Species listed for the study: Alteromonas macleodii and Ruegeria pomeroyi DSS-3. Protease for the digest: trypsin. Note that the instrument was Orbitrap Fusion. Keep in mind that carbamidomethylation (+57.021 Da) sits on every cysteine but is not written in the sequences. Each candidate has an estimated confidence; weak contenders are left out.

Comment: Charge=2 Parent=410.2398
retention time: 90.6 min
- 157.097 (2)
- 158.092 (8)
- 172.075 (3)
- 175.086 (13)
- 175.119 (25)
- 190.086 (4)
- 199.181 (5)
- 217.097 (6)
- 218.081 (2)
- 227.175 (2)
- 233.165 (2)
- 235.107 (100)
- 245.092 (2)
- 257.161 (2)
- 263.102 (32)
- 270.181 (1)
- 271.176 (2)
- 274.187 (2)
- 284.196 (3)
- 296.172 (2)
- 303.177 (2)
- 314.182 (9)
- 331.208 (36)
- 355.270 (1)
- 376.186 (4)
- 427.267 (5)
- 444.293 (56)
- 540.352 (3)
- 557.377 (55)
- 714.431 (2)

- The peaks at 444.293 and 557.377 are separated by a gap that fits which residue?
  The gap amounts to 113.084; the matching residue is leucine or isoleucine (L/I) at residue mass 113.084.

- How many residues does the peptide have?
  Residues: 7.

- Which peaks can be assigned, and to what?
  175.12 -> y1, 274.19 -> y2, 331.21 -> y3, 444.29 -> y4, 557.38 -> y5, 263.10 -> b2, 376.19 -> b3, 158.09 -> y1-NH3, 257.16 -> y2-NH3, 314.18 -> y3-NH3, 427.27 -> y4-NH3, 540.35 -> y5-NH3, 245.09 -> b2-H2O, 235.11 -> a2, 157.10 -> GV internal, 199.18 -> LL-CO internal, 227.18 -> LL internal, 270.18 -> LGV internal, 284.20 -> LLG internal

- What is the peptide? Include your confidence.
  DFLLGVR (99%)

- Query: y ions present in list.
  y1, y2, y3, y4 and y5.

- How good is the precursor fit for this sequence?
  Theoretical m/z 410.2398; mass error 0.0 ppm.